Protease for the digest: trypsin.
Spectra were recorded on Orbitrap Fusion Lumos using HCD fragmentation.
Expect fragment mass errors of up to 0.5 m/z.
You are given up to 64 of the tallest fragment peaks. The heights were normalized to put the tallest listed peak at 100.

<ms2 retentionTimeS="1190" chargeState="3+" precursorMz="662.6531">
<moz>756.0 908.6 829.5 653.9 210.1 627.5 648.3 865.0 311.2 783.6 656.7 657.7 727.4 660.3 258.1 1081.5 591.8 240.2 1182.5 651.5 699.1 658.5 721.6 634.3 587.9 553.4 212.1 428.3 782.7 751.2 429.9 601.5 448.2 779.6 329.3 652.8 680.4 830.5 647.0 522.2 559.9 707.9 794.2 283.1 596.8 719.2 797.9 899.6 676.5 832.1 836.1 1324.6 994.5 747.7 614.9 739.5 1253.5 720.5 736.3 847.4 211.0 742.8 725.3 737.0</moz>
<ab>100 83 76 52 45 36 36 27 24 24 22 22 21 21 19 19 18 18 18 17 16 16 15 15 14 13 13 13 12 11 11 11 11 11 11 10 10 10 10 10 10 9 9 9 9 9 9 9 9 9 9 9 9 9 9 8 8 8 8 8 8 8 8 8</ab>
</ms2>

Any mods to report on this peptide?
Yes. Mods: carbamidomethylation on C12 and carbamidomethylation on C16.

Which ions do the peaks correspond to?
y6 = 634.3, y9 = 994.5, y10 = 1081.5, y11 = 1182.5, y11++ = 591.8, y13 = 1324.6, y14++ = 727.4, y15++ = 756.0, y16++ = 829.5, y16+++ = 553.4, y17++ = 865.0, y18++ = 908.6, b3 = 258.1, y13-H2O++ = 653.9, b3-H2O = 240.2, b4-H2O = 311.2, b17-H2O++ = 847.4, a5 = 448.2, y12++ or b13++ = 627.5, b13 or y12 = 1253.5, precursor-H2O+++ = 656.7

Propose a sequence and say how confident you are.
AVSAFGEAATSC(cam)TVKC(cam)AAGK
P(correct): 0.99

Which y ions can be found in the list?
y6, y9, y10, y11, y13, y14, y15, y16, y17 and y18.

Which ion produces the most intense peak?
That's y15++ at m/z 756.0, in other words the last 15 residues (GEAATSCTVKCAAGK), charge 2+.